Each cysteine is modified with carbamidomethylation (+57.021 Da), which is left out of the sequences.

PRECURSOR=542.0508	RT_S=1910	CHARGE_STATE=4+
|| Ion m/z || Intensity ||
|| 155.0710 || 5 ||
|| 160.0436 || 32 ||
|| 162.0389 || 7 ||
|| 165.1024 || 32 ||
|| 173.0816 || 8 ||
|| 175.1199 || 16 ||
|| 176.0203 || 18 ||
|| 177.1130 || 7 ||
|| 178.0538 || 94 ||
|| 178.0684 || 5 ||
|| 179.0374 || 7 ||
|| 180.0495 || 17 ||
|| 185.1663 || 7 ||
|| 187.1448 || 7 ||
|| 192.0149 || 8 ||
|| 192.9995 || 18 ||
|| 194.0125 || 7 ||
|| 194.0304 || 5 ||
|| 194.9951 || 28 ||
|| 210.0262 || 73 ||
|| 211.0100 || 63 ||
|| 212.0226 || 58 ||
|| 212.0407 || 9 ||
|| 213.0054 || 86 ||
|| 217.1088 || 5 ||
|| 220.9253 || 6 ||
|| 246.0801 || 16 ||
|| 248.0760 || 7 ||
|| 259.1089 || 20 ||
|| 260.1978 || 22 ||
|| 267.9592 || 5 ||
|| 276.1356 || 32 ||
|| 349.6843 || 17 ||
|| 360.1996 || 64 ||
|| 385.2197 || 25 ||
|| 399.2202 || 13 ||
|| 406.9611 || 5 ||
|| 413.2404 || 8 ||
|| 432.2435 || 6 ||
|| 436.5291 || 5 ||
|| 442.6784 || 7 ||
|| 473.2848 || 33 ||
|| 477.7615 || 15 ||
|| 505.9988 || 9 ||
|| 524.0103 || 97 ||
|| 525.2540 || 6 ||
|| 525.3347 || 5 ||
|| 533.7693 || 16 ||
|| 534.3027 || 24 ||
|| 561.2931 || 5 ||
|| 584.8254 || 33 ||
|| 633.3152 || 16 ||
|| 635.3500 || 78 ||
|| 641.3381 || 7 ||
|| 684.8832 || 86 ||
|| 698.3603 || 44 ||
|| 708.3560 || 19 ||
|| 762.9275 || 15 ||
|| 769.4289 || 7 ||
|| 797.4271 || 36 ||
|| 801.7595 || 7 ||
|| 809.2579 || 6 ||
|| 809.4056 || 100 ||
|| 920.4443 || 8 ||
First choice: TSRPAQGVVTTLENVSPPRR (firm, 99%)
PTMs: none
Precursor mass error: +1.3 ppm
Intensity explained: 26%
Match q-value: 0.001
From protein: Fibronectin (FN1, P02751)
Protein positions: 1891-1910
Organism: Homo sapiens
Neutral mass: 2164.174 Da
Termini: one end was not made by the enzyme
Residues the ladder does not order: T1-Q6, N14-S16, P17-R19
Peaks accounted for: y1 at 175.1199, y4 at 525.3347, y7^2 at 413.2404, y8^2 at 477.7615, y9^2 at 534.3027, y10^2 at 584.8254, y11^2 at 635.3500, y12^2 at 684.8832, y14^2 at 762.9275, b6 at 641.3381, b7 at 698.3603, b7^2 at 349.6843, b8 at 797.4271, b8^2 at 399.2202, a8 at 769.4289

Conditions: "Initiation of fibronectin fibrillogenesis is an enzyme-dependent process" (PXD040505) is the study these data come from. Organism(s): Homo sapiens. The peptides result from digestion with trypsin. Dissociation method: HCD.